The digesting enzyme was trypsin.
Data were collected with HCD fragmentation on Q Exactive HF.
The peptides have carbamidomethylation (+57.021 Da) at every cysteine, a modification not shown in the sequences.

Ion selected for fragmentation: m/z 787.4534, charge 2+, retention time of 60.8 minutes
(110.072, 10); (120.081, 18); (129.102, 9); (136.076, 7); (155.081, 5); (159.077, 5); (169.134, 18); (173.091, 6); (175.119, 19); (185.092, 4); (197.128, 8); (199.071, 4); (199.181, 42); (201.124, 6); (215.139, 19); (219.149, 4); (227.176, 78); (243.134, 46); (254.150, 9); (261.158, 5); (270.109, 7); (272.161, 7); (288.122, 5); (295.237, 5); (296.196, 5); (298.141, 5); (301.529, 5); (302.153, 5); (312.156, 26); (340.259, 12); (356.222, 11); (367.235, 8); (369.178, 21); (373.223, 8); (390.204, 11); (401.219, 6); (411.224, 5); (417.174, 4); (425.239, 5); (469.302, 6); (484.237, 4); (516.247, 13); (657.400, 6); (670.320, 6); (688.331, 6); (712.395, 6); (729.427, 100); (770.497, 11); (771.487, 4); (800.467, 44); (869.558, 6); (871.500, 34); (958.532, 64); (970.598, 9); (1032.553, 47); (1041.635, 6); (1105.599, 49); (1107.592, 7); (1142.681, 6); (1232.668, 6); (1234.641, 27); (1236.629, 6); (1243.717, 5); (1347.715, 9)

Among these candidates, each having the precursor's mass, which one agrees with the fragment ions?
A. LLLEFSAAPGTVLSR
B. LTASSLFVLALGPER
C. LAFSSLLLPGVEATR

The answer is LLLEFSAAPGTVLSR, option A. How many b and y ions match? 11 for A, 3 for B and 1 for C.

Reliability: very high, 99%
What each peak is: F immonium = 120.081; internal PG = 155.081; internal SA = 159.077; y1 = 175.119; a2 = 199.181; internal TV = 201.124; internal LE-CO = 215.139; b2 = 227.176; internal LE = 243.134; b3 = 340.259; internal LEF = 390.204; b4 = 469.302; y7-NH3 = 712.395; y7 = 729.427; y8 = 800.467; y9 = 871.500; y10 = 958.532; y11 = 1105.599; y12 = 1234.641; y13 = 1347.715